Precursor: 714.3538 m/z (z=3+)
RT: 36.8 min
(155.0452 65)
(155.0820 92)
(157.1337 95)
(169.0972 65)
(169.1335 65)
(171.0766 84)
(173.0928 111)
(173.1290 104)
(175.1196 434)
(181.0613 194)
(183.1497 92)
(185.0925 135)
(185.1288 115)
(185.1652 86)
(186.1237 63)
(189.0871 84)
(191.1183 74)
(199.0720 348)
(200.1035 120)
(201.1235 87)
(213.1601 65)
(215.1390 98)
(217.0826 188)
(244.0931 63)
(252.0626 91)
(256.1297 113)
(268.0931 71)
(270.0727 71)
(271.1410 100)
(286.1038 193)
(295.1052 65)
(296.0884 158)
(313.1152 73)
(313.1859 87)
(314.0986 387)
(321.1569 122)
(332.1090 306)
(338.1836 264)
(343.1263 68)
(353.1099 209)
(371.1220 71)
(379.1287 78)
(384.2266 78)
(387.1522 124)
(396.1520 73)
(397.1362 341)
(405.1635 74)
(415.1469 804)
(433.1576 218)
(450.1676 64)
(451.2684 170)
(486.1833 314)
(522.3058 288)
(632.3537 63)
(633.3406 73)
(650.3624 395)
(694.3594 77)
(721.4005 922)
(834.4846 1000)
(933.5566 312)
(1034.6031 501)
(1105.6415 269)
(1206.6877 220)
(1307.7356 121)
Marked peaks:
834.4846: y7
721.4005: y6
415.1469: b4-H2O
1034.6031: y9
175.1196: y1
650.3624: y5
314.0986: b3-H2O
199.0720: b2-H2O
486.1833: b5-H2O
933.5566: y8
332.1090: b3
522.3058: y4
1105.6415: y10
338.1836: y2
1206.6877: y11
433.1576: b4
217.0826: b2
451.2684: y3
321.1569: y2-NH3
1307.7356: y12
200.1035: internal AQ
185.1288: internal LA
173.0928: internal TA
173.1290: internal TV-CO
271.1410: internal AQA
157.1337: internal LA-CO
155.0820: internal TA-H2O
313.1859: internal LAQ
201.1235: internal TV
185.1652: internal VL-CO
189.0871: a2
384.2266: internal LAQA
405.1635: a4
633.3406: y5-NH3
213.1601: internal VL
244.0931: internal AGD
Ranking: {"(fo)-TSDTAGDGTTTATVLAQAIYR": 0.90}
Mods: formylation on the N-terminus | Calculated monoisotopic mass: 2140.0284 Da | Precursor error: +5.2 ppm | Cleavages seen: 15 of 20 | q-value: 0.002 | Protein match: Chaperonin GroEL (groEL, A0A0K2G9S5) | Position in protein: 80-100 | Species: Nitrospira moscoviensis | Measured neutral mass: 2140.040 Da | Order not fixed by the main ion series: T1-S2, A5-T9

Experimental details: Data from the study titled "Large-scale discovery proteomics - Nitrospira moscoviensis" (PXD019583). Sample source (organism): Nitrospira moscoviensis. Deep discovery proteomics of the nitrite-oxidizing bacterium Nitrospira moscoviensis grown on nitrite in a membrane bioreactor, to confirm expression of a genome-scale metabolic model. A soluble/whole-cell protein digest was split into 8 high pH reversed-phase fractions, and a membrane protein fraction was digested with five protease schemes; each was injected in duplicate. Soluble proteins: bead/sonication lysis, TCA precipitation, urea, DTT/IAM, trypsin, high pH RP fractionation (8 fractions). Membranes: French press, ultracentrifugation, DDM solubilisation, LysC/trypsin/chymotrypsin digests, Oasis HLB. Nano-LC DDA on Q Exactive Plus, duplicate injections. Conditions of this sample: strain: M-1; genome: NZ_CP011801.1; material: cells; medium: NOB mineral salts medium with nitrite; setting: membrane bioreactor, steady state; extract: membrane protein fraction (DDM solubilised). The proteins had been digested by trypsin.